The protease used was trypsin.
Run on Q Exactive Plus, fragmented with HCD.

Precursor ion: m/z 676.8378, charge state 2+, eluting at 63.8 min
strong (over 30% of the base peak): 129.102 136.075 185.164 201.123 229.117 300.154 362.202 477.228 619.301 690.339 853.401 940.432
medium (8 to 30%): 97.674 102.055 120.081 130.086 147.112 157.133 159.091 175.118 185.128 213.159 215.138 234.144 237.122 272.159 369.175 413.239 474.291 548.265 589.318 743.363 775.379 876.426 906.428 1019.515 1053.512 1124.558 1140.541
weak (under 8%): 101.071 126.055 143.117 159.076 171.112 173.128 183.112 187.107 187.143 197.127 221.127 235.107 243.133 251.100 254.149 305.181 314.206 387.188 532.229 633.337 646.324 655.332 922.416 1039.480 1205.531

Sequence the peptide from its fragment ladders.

The precursor ion (m/z 676.8378, charge 2+) has a neutral mass of 1351.661 Da.

The y series goes from the C-terminus, and its starting value is water plus a proton (19.018):
y1 147.112: +128.094 = K
y3 305.181: +158.069 = possibly A + S, or G + T
y4 362.202: +57.021 = G
y5 477.228: +115.026 = possibly D
y6 548.265: +71.037 = A
y7 619.301: +71.036 = A
y8 690.339: +71.038 = A
y9 853.401: +163.062 = Y
y10 940.432: +87.031 = S
y11 1053.512: +113.080 = L/I
y12 1124.558: +71.046 = A
Subtract the last y ion from the whole peptide (MH+): 228.11 = possibly D + L/I, or E + V, or M + P

b ladder from the N-terminus, baseline proton = 1.007:
b2 229.117: +228.110 = possibly D + L/I, or E + V, or M + P
b3 300.154: +71.037 = A
b4 413.239: +113.085 = L/I

These steps get as far as [gap 228.110]ALSYAAA[gap 115.026]G[gap 158.069]K, leaving the gaps open. Leu and Ile weigh the same, so both are written L.

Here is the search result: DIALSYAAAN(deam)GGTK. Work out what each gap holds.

228.110 = DI (calculated 228.111)
115.026 = N(deam) (calculated 115.027)
158.069 = GT (calculated 158.069)
Whole peptide: calculated 1351.662 Da, measured 1351.661.

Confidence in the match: 99%
Peak assignments: 147.112 is y1; 305.181 is y3; 362.202 is y4; 477.228 is y5; 548.265 is y6; 619.301 is y7; 690.339 is y8; 853.401 is y9; 940.432 is y10; 1053.512 is y11; 1124.558 is y12; 229.117 is b2; 300.154 is b3; 413.239 is b4; 129.102 is y1-H2O; 130.086 is y1-NH3; 922.416 is y10-H2O; 201.123 is a2; 272.159 is a3; 157.133 is internal IA-CO; 159.076 is internal GT; 185.128 is internal IA; 235.107 is internal YA; 251.100 is internal SY; 136.075 is immonium Y